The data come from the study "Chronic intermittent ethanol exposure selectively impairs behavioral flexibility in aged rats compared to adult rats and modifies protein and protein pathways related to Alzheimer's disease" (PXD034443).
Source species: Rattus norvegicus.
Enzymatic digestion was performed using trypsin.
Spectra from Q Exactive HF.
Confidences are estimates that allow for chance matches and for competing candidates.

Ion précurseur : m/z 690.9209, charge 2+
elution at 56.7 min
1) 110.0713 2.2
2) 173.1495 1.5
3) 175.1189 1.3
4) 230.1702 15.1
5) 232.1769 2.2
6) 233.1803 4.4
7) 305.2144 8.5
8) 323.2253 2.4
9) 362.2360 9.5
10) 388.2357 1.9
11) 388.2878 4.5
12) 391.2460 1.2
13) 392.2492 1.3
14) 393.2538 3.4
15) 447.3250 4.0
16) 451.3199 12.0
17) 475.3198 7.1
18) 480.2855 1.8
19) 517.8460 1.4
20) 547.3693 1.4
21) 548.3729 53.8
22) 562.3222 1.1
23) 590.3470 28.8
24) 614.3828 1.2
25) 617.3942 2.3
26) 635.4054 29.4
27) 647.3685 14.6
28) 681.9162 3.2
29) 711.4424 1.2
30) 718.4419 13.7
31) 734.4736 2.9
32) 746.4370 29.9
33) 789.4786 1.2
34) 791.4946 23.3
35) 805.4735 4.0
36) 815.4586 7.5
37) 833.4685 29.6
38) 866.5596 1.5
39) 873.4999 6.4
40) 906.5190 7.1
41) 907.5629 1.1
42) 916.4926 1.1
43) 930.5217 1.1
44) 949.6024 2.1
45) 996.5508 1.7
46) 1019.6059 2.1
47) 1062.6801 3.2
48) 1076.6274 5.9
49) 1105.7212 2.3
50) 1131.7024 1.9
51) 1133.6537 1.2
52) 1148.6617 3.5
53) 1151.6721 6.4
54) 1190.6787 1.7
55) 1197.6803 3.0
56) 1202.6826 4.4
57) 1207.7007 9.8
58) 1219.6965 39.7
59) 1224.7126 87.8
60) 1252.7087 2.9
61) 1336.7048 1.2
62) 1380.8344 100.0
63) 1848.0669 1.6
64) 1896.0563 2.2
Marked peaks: 305.21 -> cleaved tag; 392.25 -> a1; 451.32 -> y1; 548.37 -> y2; 617.39 -> y3-H2O; 635.41 -> y3; 647.37 -> b3; 681.92 -> precursor-H2O++; 718.44 -> a4; 734.47 -> y4; 746.44 -> b4; 805.47 -> a5; 815.46 -> b5-H2O; 833.47 -> b5; 930.52 -> b6; 1380.83 -> precursor
Putative peptide: [+304.2071]-DQVVSPK[+304.2071] (moderate)
Precursor neutral mass: 1379.827 Da